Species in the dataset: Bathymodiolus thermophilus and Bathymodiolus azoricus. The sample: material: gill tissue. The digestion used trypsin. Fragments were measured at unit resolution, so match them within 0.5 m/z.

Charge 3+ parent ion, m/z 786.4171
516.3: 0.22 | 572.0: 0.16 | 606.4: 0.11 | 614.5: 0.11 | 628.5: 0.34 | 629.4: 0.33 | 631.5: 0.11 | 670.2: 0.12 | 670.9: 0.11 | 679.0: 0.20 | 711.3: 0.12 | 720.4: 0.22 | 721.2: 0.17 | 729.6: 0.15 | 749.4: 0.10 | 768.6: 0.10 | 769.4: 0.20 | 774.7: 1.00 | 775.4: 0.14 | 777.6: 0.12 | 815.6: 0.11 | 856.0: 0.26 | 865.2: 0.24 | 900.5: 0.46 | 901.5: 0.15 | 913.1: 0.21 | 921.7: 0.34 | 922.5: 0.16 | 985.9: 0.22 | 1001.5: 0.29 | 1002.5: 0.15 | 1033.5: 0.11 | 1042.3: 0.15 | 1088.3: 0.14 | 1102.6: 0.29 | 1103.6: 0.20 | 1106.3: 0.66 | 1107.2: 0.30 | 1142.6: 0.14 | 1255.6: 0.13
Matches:
  VAHLEVTYDNITTGDVIQLQK, probability 0.99
Modifications: none
Calculated mass: 2356.2274 Da
Explained intensity: 61%
Precursor neutral mass: 2356.229 Da
Assigned peaks: {"516.3": "y4", "629.4": "y5", "900.5": "y8", "1001.5": "y9", "1102.6": "y10", "1142.6": "b10", "572.0": "b10++", "1255.6": "b11", "628.5": "b11++", "679.0": "b12++", "729.6": "b13++", "815.6": "b15++", "865.2": "b16++", "921.7": "b17++", "985.9": "b18++", "1042.3": "b19++", "1106.3": "b20++", "720.4": "b13-H2O++", "856.0": "b16-H2O++", "901.5": "y8 13C", "1002.5": "y9 13C", "1103.6": "y10 13C"}